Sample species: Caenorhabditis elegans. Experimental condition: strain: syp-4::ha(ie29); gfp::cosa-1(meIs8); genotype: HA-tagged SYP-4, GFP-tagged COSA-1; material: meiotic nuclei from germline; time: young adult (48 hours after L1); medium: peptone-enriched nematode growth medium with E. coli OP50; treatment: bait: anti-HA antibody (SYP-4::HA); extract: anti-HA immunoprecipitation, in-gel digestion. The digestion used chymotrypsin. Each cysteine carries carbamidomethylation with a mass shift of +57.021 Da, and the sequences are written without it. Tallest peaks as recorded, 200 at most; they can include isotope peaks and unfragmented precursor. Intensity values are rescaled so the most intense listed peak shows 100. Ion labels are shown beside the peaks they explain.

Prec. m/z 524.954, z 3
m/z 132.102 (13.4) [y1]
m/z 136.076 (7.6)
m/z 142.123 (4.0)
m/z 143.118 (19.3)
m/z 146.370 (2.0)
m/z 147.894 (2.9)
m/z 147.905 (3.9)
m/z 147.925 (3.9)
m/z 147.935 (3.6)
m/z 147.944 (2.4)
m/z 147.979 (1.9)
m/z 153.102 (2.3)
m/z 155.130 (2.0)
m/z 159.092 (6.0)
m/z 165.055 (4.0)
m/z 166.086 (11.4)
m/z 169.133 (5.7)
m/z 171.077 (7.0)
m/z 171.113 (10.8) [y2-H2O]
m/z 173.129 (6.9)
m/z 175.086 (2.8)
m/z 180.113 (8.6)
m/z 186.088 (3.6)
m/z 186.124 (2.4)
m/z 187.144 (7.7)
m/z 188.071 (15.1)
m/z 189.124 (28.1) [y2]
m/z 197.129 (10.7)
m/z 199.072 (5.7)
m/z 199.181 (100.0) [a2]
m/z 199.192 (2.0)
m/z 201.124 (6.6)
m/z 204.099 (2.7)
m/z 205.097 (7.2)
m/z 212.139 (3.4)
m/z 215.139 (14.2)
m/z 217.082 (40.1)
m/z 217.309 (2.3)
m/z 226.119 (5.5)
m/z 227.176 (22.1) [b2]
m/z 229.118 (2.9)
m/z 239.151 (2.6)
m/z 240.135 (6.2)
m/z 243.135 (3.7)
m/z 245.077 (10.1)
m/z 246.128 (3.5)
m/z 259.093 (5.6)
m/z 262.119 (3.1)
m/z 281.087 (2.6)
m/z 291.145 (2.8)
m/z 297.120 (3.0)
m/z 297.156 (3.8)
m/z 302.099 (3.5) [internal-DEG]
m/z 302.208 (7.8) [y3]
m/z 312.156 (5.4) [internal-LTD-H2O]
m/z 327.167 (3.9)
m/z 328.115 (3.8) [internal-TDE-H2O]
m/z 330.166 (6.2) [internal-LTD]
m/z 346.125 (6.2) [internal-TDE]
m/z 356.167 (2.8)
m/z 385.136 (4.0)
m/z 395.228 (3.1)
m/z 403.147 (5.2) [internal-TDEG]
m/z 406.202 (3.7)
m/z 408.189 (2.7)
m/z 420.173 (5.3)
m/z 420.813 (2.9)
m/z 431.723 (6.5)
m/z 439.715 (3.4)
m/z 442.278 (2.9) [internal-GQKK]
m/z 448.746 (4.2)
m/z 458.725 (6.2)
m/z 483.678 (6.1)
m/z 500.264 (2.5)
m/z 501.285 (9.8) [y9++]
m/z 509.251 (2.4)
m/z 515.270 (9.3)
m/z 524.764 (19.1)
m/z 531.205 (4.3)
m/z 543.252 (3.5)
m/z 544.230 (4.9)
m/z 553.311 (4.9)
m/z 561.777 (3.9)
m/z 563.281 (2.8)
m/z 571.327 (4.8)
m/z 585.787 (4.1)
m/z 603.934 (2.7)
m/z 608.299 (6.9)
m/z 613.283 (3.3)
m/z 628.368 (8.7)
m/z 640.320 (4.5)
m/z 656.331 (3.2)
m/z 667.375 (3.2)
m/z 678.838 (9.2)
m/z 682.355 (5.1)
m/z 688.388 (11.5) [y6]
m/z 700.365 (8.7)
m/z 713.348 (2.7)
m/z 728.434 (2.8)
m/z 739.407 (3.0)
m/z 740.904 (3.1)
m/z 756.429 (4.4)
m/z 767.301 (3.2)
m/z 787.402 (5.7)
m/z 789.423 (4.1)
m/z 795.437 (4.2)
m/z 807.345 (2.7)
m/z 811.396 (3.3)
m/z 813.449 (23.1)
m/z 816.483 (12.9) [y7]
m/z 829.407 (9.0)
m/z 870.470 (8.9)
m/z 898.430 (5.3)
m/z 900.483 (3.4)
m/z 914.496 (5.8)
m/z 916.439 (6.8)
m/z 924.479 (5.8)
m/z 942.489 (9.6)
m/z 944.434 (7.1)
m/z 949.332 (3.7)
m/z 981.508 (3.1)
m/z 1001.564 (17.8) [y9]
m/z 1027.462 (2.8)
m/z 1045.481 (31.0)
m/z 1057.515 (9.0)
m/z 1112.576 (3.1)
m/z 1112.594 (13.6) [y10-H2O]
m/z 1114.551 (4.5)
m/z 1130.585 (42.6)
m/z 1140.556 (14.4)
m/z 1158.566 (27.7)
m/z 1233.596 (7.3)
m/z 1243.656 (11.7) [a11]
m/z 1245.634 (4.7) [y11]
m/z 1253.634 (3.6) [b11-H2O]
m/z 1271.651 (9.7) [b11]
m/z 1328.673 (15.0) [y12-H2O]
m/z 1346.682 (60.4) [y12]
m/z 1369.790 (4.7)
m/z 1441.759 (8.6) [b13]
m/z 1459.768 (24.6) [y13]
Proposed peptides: {"LLTDEGQKKEEIGL": "firm"}
Mods: none
Calculated monoisotopic mass: 1571.8407 Da
Matched intensity: 36%
Cleavages seen: 9 of 13
Organism: Caenorhabditis elegans
Order not fixed by the main ion series: D4-E5, G6-Q7, K9-E11